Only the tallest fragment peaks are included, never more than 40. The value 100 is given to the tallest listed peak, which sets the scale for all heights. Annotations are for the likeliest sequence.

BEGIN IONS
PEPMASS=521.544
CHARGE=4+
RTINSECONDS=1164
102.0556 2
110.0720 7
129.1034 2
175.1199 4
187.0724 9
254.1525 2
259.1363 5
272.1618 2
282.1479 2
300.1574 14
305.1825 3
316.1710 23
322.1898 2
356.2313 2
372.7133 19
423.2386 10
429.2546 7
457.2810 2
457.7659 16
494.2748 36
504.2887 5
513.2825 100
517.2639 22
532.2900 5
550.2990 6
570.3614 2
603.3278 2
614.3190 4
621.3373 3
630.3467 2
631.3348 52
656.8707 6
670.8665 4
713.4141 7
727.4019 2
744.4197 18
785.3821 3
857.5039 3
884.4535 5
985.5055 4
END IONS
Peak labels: 102.0556 = imm(E), 129.1034 = y1-H2O+, 259.1363 = y5++, 305.1825 = y3+, 517.2639 = y5+, 614.3190 = b11++, 630.3467 = y6+, 670.8665 = b12++, 727.4019 = b13++, 785.3821 = b6+, 884.4535 = b7+, 985.5055 = b8+
Peptide matches:
- RLEQEEVTKGGIIIPDSAK (0.90)
Formula: C90H155N25O31
Theoretical neutral mass: 2082.1321 Da
Share of listed intensity explained: 14%
Cleavages seen: 8 of 18
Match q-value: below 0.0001
Precursor neutral mass: 2082.147 Da
Looks chimeric with: EGLLHATFR, charge 2, m/z 522.29; its peaks: 175.1199 = y1+, 187.0724 = b2+, 300.1574 = b3+, 322.1898 = y2+, 423.2386 = y3+, 494.2748 = y4+, 550.2990 = b5+, 621.3373 = b6+, 631.3348 = y5+, 744.4197 = y6+, 857.5039 = y7+

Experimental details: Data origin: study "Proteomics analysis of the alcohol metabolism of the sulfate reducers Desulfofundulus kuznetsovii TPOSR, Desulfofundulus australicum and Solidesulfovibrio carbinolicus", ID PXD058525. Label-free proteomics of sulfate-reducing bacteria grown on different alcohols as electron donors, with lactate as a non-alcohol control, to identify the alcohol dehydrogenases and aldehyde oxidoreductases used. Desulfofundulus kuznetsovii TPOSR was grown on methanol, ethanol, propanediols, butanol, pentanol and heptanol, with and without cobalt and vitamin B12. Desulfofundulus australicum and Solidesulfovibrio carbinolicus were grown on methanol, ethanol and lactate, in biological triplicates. Digestion was done with trypsin. Spectra from Orbitrap Exploris 480, fragmentation method HCD.